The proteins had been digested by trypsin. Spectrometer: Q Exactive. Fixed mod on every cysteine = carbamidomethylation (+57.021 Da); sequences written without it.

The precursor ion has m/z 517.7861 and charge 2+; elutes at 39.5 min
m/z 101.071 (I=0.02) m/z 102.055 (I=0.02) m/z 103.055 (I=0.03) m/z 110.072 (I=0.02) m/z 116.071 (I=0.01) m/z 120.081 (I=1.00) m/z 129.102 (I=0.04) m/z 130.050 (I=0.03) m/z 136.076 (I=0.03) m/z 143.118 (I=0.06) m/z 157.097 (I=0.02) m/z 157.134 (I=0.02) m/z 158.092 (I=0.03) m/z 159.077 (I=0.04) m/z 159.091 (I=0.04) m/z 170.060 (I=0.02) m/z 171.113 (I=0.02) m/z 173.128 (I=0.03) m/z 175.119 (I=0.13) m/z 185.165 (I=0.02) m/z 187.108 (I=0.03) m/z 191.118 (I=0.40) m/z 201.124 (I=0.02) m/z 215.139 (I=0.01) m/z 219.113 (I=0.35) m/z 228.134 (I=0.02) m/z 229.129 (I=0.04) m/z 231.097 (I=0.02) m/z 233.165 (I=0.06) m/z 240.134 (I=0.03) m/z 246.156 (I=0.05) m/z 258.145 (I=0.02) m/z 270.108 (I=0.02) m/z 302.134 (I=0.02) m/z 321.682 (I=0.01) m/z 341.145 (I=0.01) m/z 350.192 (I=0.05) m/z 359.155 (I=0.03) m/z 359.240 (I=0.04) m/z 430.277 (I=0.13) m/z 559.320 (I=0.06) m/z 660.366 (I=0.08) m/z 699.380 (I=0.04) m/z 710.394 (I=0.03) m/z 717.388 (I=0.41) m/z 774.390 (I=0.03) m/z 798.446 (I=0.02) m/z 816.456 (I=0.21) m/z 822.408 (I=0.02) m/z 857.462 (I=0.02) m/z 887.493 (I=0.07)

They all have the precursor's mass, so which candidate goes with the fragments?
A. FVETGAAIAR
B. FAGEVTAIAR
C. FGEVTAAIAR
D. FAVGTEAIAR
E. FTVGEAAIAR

FAVGTEAIAR, candidate D. The b and y ions that match come to 5 for A, 7 for B, 5 for C, 10 for D and 5 for E.

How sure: confident, 99%
Fragment ions: 102.055 -> immonium E, 120.081 -> immonium F, 129.102 -> internal VG-CO, 143.118 -> internal AV-CO, 157.097 -> internal VG, 158.092 -> y1-NH3, 159.077 -> internal GT, 171.113 -> internal AV, 175.119 -> y1, 191.118 -> a2, 219.113 -> b2, 228.134 -> internal AVG, 229.129 -> y2-NH3, 231.097 -> internal TE, 240.134 -> internal VGT-H2O, 246.156 -> y2, 258.145 -> internal VGT, 302.134 -> internal TEA, 321.682 -> y6-H2O++, 350.192 -> y7-H2O++, 359.155 -> internal GTEA, 359.240 -> y3, 430.277 -> y4, 559.320 -> y5, 660.366 -> y6, 699.380 -> y7-H2O, 717.388 -> y7, 798.446 -> y8-H2O, 816.456 -> y8, 887.493 -> y9